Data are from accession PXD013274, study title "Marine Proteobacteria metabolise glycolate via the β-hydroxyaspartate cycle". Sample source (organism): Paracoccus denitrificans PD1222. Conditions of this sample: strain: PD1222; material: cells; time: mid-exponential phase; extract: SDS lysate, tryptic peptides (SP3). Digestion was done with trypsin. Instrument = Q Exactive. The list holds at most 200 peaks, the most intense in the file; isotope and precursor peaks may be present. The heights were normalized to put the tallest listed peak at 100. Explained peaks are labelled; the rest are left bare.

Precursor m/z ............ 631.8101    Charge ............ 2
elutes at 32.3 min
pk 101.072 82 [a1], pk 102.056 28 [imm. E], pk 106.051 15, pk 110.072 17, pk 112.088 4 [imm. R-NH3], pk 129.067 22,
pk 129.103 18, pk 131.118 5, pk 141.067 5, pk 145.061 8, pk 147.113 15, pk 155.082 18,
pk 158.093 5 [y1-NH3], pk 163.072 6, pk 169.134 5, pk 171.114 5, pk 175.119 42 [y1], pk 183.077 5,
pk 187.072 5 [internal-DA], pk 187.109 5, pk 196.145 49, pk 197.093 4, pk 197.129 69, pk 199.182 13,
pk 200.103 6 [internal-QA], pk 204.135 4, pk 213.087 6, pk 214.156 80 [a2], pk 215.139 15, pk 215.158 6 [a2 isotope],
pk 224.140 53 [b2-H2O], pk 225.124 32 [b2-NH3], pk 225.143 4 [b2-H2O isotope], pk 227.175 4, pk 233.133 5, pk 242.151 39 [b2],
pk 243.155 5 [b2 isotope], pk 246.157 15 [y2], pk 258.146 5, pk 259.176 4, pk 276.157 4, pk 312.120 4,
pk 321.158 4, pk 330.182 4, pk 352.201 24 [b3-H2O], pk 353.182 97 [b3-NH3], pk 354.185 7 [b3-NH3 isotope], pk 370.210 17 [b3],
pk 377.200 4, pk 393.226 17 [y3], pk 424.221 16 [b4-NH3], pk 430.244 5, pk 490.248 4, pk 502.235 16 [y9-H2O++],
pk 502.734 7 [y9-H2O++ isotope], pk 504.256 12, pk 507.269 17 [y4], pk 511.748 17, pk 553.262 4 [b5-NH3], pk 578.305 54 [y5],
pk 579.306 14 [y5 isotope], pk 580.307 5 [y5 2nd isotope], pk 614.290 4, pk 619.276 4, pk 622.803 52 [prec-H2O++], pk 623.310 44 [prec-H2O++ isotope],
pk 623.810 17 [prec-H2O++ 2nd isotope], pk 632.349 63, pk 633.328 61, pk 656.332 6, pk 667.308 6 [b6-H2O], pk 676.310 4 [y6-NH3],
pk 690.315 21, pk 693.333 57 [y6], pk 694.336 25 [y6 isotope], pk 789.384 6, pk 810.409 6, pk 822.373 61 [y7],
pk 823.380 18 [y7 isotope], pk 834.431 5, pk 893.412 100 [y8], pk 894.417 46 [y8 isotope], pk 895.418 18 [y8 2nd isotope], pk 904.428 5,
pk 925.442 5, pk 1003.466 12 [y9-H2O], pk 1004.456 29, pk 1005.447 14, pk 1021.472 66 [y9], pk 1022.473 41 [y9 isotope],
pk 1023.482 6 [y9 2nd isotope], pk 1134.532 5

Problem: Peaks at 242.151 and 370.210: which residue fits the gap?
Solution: With a residue mass of 128.059, glutamine (Q) matches the gap of 128.059.

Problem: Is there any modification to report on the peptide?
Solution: No.

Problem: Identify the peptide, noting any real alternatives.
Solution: QLQAEDANFAR (99%)